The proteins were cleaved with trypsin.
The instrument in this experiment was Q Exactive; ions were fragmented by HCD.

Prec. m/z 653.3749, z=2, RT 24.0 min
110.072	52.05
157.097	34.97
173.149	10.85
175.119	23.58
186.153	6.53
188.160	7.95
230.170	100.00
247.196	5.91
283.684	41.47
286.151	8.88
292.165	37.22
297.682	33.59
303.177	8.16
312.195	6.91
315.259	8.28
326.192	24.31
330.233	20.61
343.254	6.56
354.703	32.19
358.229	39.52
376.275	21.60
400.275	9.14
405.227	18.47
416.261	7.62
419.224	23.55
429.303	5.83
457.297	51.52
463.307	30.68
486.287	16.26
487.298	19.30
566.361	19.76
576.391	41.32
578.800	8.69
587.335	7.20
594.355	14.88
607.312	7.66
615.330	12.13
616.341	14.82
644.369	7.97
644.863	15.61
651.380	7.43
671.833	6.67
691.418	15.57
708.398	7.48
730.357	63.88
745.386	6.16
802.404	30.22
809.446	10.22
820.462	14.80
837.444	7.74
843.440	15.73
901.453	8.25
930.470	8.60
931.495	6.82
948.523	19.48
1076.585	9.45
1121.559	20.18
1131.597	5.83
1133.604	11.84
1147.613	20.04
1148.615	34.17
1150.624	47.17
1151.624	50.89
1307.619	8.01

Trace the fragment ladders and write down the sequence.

The precursor ion (m/z 653.3749, charge 2+) has a neutral mass of 1304.735 Da.

y ladder as read from the C-terminus, with water plus a proton (19.018) as the base:
y1 376.275: +357.257 = K(+229.16)
y2 463.307: +87.032 = S
y3 576.391: +113.084 = L/I
y4 691.418: +115.027 = D
y5 820.462: +129.044 = E
y6 948.523: +128.061 = Q
From: last y ion; to: whole peptide (MH+); difference: 357.22 = Q with the terminal +229.16

b ladder as read from the N-terminus, with a proton (1.007) as the base:
b1 358.229: +357.222 = Q with the terminal +229.16
b2 486.287: +128.058 = Q
b3 615.330: +129.043 = E
b4 730.357: +115.027 = D
b5 843.440: +113.083 = L/I
b6 930.470: +87.030 = S
From: last b ion; to: whole peptide (MH+ - H2O); difference: 357.26 = K(+229.16)

The assignment is [+229.1629]-QQEDISK[+229.1629], and calculation gives its mass as 1304.734 Da. The steps do not tell L from I, so the letters chosen there are not shown by the ladders.

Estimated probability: 0.99
Peak labels: 376.275 [y1] | 463.307 [y2] | 576.391 [y3] | 691.418 [y4] | 820.462 [y5] | 948.523 [y6] | 358.229 [b1] | 486.287 [b2] | 615.330 [b3] | 730.357 [b4] | 843.440 [b5] | 930.470 [b6] | 931.495 [y6-NH3] | 330.233 [a1] | 587.335 [a3] | 644.369 [prec-H2O²⁺] | 644.863 [prec-NH3²⁺] | 230.170 [whole tag]